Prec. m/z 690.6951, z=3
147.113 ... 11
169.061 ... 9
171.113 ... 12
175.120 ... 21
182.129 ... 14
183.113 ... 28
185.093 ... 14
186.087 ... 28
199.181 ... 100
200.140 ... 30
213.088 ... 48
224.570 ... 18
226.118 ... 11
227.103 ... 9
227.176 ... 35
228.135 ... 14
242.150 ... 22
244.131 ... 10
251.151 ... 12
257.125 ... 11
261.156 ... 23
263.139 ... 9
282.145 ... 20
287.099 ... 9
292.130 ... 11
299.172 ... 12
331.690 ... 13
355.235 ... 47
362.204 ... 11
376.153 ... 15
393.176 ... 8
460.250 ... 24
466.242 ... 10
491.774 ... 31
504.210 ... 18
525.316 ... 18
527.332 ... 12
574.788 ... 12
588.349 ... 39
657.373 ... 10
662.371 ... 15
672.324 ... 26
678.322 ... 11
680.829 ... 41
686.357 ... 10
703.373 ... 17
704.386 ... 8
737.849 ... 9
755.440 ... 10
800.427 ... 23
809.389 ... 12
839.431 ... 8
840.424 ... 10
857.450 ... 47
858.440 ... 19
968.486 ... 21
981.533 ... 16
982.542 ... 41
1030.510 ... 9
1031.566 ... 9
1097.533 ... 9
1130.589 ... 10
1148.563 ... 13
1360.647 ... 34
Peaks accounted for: 147.113 -> y1, 171.113 -> internal VA, 185.093 -> internal PD-CO, 186.087 -> internal AN, 199.181 -> a2, 200.140 -> internal KA, 213.088 -> internal PD, 227.176 -> b2, 228.135 -> internal QV, 242.150 -> internal IQ, 244.131 -> y2-NH3, 257.125 -> internal AAN, 261.156 -> y2, 292.130 -> internal YQ, 299.172 -> internal QVA, 355.235 -> b3, 376.153 -> internal PDY, 460.250 -> y4, 504.210 -> internal PDYQ, 574.788 -> y10(2+), 588.349 -> y5, 680.829 -> y12(2+), 703.373 -> y6, 737.849 -> y13(2+), 800.427 -> y7, 840.424 -> y8-NH3, 857.450 -> y8, 968.486 -> y9-NH3, 1148.563 -> y10, 1360.647 -> y12
Possible peptides: {"LIQVAANPDYQGPN[+0.9840]KAQNK": "99%"}
Chemical formula: C90H144N26O30
Precursor mass error: +4.5 ppm
Bond coverage: 12 of 18
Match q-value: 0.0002

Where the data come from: Species: Streptomyces peucetius subsp. caesius. Proteolysis was carried out with trypsin. Recorded with HCD fragmentation (instrument: Q Exactive HF).